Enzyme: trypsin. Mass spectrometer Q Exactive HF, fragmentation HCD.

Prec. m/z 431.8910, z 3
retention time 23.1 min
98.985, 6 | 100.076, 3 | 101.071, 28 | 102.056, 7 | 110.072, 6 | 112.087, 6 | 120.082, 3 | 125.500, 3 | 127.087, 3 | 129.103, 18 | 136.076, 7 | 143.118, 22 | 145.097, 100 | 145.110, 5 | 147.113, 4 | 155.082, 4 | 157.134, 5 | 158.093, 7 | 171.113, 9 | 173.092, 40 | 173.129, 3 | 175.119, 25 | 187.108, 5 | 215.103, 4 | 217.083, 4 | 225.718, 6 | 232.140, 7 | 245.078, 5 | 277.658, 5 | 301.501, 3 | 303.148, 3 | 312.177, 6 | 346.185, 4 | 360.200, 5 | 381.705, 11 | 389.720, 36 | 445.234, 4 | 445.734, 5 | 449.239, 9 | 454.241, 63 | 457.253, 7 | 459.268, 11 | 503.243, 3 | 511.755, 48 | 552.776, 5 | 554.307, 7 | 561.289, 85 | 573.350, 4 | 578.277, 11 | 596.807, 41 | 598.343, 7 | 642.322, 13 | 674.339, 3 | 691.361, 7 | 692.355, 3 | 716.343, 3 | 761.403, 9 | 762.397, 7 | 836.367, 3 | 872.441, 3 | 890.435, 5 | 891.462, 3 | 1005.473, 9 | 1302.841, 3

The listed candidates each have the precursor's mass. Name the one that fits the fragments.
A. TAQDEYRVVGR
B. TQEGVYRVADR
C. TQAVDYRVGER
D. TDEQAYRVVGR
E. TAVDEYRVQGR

TAVDEYRVQGR, option E. Tally of matched b and y ions: 5 for A, 2 for B, 2 for C, 4 for D and 10 for E.

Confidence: secure
Ions assigned: 175.12 is y1; 232.14 is y2; 360.20 is y3; 459.27 is y4; 389.72 is y6(2+); 454.24 is y7(2+); 511.76 is y8(2+); 561.29 is y9(2+); 596.81 is y10(2+); 173.09 is b2; 158.09 is y1-NH3; 598.34 is y5-NH3; 761.40 is y6-NH3; 445.23 is y7-H2O(2+); 1005.47 is y8-NH3; 503.24 is y8-NH3(2+); 552.78 is y9-NH3(2+); 155.08 is b2-H2O; 145.10 is a2; 143.12 is internal AV-CO; 171.11 is internal AV; 187.11 is internal VD-CO; 215.10 is internal VD; 217.08 is internal DE-CO; 245.08 is internal DE; 101.07 is imm. Q; 102.06 is imm. E; 112.09 is imm. R-NH3; 136.08 is imm. Y